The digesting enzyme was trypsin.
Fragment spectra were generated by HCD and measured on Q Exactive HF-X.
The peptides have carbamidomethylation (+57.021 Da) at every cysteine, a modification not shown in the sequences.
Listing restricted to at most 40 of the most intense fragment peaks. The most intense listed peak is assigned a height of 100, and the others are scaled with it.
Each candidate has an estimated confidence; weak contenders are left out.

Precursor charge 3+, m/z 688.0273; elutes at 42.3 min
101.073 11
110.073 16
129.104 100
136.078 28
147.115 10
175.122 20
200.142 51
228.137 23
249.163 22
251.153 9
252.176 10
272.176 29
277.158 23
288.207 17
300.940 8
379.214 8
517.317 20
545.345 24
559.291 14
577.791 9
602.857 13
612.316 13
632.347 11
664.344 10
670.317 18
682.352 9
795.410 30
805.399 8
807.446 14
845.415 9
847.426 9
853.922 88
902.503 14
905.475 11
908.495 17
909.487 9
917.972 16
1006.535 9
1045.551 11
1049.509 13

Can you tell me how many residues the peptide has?
Residues: 18.

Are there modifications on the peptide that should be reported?
Negative.

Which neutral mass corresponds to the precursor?
Computed: 2061.060 Da. Method: (m/z − 1.00728) × 3.

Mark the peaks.
175.122 [y1], 517.317 [y5], 632.347 [y6], 795.410 [y7], 908.495 [y8], 1045.551 [y9], 805.399 [y14++], 853.922 [y15++], 917.972 [y16++], 612.316 [y16+++], 228.137 [b2], 577.791 [b10++], 845.415 [y15-NH3++], 200.142 [a2], 682.352 [parent-NH3+++], 249.163 [int. LY-CO], 251.153 [int. HL], 277.158 [int. LY], 101.073 [imm(Q)], 110.073 [imm(H)], 136.078 [imm(Y)]

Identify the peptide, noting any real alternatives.
1) NLKPSQAYDHLYDSAIAR (prob. 99%)